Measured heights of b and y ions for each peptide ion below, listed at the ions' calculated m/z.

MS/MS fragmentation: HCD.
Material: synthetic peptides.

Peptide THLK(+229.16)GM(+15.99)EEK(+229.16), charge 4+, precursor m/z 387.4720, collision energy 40
1. 239.114,0.570 (b2)
2. 256.164,0.030 (b5^3)
3. 352.198,0.100 (b3)
4. 355.232,0.070 (b4^2)
5. 376.276,1.000 (y1)
6. 383.742,0.230 (b5^2)
7. 457.260,0.030 (b6^2)
8. 505.318,0.230 (y2)
9. 598.341,0.160 (y6^2)
10. 634.361,0.030 (y3)

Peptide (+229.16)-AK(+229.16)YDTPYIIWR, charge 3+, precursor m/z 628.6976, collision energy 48
1. 175.119,0.640 (y1)
2. 301.207,0.220 (b1)
3. 329.736,0.080 (b2^2)
4. 361.198,0.150 (y2)
5. 411.268,0.030 (b3^2)
6. 468.781,1.000 (b4^2)
7. 474.282,0.080 (y3)
8. 519.305,0.250 (b5^2)
9. 567.832,0.110 (b6^2)
10. 587.366,0.060 (y4)
11. 649.363,0.080 (b7^2)
12. 658.465,0.040 (b2)
13. 750.430,0.050 (y5)
14. 847.482,0.130 (y6)
15. 936.555,0.080 (b4)
16. 948.530,0.160 (y7)
17. 1037.603,0.050 (b5)

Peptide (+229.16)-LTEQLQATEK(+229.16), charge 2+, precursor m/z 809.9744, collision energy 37
1. 343.254,0.680 (b1)
2. 376.276,0.700 (y1)
3. 444.302,0.370 (b2)
4. 505.318,0.330 (y2)
5. 573.345,0.680 (b3)
6. 606.366,0.490 (y3)
7. 677.403,0.560 (y4)
8. 701.403,1.000 (b4)
9. 805.462,0.390 (y5)
10. 814.487,0.480 (b5)
11. 918.546,0.310 (y6)
12. 942.546,0.520 (b6)
13. 1013.583,0.260 (b7)
14. 1046.604,0.160 (y7)
15. 1114.631,0.120 (b8)
16. 1175.647,0.100 (y8)
17. 1243.673,0.100 (b9)
18. 1276.695,0.230 (y9)

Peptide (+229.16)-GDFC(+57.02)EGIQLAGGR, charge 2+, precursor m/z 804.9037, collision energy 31
1. 175.119,0.330 (y1)
2. 232.140,0.060 (y2)
3. 287.192,0.140 (b1)
4. 289.162,0.180 (y3)
5. 360.199,0.170 (y4)
6. 402.219,1.000 (b2)
7. 473.283,0.180 (y5)
8. 549.287,0.170 (b3)
9. 601.342,0.150 (y6)
10. 709.318,0.220 (b4)
11. 714.426,0.070 (y7)
12. 771.447,0.710 (y8)
13. 838.360,0.460 (b5)
14. 895.382,0.740 (b6)
15. 900.490,0.160 (y9)
16. 1008.466,0.550 (b7)
17. 1060.520,0.250 (y10)
18. 1136.524,0.630 (b8)
19. 1207.589,0.830 (y11)
20. 1249.608,0.230 (b9)
21. 1320.646,0.150 (b10)
22. 1322.616,0.150 (y12)
23. 1377.667,0.060 (b11)
24. 1434.688,0.220 (b12)

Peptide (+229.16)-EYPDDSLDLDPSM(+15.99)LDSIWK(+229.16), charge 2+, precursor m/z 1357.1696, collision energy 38
1. 359.213,1.000 (b1)
2. 376.276,0.560 (y1)
3. 522.276,0.720 (b2)
4. 562.355,0.720 (y2)
5. 619.329,0.040 (b3)
6. 675.439,0.140 (y3)
7. 734.356,0.350 (b4)
8. 762.471,0.510 (y4)
9. 849.383,0.530 (b5)
10. 877.498,0.110 (y5)
11. 936.415,0.120 (b6)
12. 990.582,0.060 (y6)
13. 1049.499,0.060 (b7)
14. 1164.526,0.230 (b8)
15. 1277.610,0.050 (b9)
16. 1321.702,0.050 (y9)
17. 1392.637,0.240 (b10)

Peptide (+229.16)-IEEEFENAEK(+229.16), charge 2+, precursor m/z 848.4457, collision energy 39
1. 343.254,0.720 (b1)
2. 376.276,1.000 (y1)
3. 472.297,0.660 (b2)
4. 505.318,0.380 (y2)
5. 576.355,0.320 (y3)
6. 601.339,0.460 (b3)
7. 690.398,0.360 (y4)
8. 730.382,0.600 (b4)
9. 819.441,0.200 (y5)
10. 877.450,0.250 (b5)
11. 966.509,0.230 (y6)
12. 1006.493,0.300 (b6)
13. 1095.552,0.120 (y7)
14. 1120.536,0.270 (b7)
15. 1191.573,0.140 (b8)
16. 1224.595,0.120 (y8)
17. 1320.616,0.120 (b9)
18. 1353.637,0.170 (y9)

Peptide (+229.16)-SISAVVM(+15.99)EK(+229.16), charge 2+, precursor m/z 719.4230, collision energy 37
1. 317.202,0.180 (b1)
2. 376.276,0.120 (y1)
3. 430.286,0.100 (b2)
4. 505.318,0.060 (y2)
5. 517.318,0.080 (b3)
6. 588.355,0.220 (b4)
7. 652.354,0.010 (y3)
8. 687.424,1.000 (b5)
9. 751.422,0.010 (y4)
10. 786.492,0.090 (b6)

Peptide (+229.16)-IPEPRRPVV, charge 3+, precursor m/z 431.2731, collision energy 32
1. 118.086,0.010 (y1)
2. 313.708,0.020 (y5^2)
3. 343.254,0.220 (b1)
4. 362.235,1.000 (y6^2)
5. 440.307,0.010 (b2)
6. 470.309,0.010 (y4)
7. 475.283,0.020 (y8^2)
8. 569.350,0.320 (b3)

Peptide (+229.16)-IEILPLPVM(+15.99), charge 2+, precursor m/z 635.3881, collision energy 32
1. 166.053,0.310 (y1)
2. 265.122,0.090 (y2)
3. 343.254,0.030 (b1)
4. 362.174,0.760 (y3)
5. 472.297,0.120 (b2)
6. 572.311,0.040 (y5)
7. 585.381,0.260 (b3)
8. 698.465,0.800 (b4)
9. 795.518,0.250 (b5)
10. 908.602,1.000 (b6)
11. 1104.723,0.060 (b8)

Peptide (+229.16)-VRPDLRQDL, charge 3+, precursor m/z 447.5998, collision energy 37
1. 132.102,0.140 (y1)
2. 243.174,0.270 (b2^2)
3. 247.129,0.060 (y2)
4. 291.700,0.020 (b3^2)
5. 329.239,0.180 (b1)
6. 349.213,1.000 (b4^2)
7. 375.187,0.010 (y3)
8. 405.755,0.140 (b5^2)
9. 428.730,0.030 (y7^2)
10. 483.806,0.230 (b6^2)
11. 485.340,0.010 (b2)
12. 506.780,0.010 (y8^2)
13. 531.289,0.300 (y4)
14. 547.835,0.020 (b7^2)
15. 644.373,0.330 (y5)
16. 697.419,0.030 (b4)
17. 759.400,0.050 (y6)
18. 810.503,0.020 (b5)
19. 856.452,0.100 (y7)